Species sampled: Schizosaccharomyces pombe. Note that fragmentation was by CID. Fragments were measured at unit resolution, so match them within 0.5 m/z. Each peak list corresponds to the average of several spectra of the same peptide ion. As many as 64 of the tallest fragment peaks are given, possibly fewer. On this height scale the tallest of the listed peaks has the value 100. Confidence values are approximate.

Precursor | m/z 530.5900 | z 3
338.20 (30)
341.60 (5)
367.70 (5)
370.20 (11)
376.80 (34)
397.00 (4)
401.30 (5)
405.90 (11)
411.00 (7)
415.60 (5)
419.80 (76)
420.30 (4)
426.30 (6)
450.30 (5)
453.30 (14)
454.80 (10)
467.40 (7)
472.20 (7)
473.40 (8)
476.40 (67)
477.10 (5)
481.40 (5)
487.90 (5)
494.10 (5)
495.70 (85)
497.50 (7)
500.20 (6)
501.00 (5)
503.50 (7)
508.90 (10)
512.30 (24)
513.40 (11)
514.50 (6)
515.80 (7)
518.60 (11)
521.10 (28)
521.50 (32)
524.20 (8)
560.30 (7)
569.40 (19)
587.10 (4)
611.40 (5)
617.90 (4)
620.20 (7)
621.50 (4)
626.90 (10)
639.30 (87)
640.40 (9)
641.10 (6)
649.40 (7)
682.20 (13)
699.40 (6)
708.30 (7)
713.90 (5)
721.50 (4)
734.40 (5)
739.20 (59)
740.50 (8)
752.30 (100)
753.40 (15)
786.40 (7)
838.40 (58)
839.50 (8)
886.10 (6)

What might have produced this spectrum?
  HSIDTGAGVIDADYR	firm

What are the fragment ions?
mz,ion
338.20,y2 or b3
370.20,b8^2
376.80,y6^2
419.80,b9^2
426.30,y7^2
453.30,y3 or b4
454.80,y8^2
476.40,b10^2
518.60,y10^2
524.20,y4
569.40,y11^2 or b12^2
611.40,b6
626.90,y12^2 or b13^2
639.30,y5
640.40,y5 13C
682.20,b7
734.40,y6-H2O
739.20,b8
752.30,y6
753.40,y6 13C
838.40,b9
839.50,b9 13C